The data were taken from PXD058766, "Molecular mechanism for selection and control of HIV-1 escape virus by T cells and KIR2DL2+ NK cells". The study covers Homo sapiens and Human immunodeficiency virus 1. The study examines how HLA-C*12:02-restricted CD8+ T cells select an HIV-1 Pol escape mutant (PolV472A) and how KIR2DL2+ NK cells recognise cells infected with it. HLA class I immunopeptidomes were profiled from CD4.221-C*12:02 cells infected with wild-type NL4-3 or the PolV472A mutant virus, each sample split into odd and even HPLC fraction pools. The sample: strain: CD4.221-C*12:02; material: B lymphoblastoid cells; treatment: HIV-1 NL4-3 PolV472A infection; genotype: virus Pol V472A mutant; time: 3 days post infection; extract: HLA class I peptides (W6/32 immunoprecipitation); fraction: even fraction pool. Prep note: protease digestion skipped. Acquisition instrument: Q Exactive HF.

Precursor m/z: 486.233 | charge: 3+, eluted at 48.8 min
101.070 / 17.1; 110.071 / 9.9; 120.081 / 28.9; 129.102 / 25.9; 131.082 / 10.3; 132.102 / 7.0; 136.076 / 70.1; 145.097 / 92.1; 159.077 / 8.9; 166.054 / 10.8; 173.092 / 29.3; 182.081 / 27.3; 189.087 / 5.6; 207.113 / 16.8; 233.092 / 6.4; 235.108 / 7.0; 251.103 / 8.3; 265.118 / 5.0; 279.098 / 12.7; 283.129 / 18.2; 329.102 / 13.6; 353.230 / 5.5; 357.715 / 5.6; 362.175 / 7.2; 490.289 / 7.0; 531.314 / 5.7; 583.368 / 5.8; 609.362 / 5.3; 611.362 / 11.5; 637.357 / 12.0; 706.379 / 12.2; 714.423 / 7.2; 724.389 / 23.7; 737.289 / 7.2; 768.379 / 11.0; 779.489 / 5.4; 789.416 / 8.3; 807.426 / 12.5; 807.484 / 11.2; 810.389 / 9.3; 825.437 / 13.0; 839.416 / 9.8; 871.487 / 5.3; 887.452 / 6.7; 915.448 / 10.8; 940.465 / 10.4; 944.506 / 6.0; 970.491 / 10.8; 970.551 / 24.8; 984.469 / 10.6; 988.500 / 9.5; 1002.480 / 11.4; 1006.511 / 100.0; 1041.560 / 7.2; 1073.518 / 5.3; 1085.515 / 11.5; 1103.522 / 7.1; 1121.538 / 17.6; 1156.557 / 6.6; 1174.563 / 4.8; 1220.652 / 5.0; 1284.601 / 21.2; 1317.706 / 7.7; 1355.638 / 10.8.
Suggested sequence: TAYDPVRHFSTY
Probability: 99%
PTMs: none | Monoisotopic mass: 1455.6783 Da | Share of listed intensity explained: 61% | Source protein: Homeobox protein Hox-C6 (HOXC6, P09630) | Protein's organism: Homo sapiens | Precursor neutral mass: 1455.677 Da
Explained peaks:
110.071	H immonium
120.081	F immonium
136.076	Y immonium
145.097	a2
173.092	b2
182.081	y1
189.087	internal-ST
207.113	internal-AY-CO
235.108	internal-AY
251.103	internal-YD-CO
265.118	y2-H2O
279.098	internal-YD
283.129	y2
353.230	internal-PVR
490.289	internal-PVRH
637.357	internal-PVRHF
724.389	internal-PVRHFS
810.389	y6
940.465	b8
988.500	y8-H2O
1006.511	y8
1103.522	y9-H2O
1121.538	y9
1156.557	b10-H2O
1174.563	b10
1284.601	y10
1355.638	y11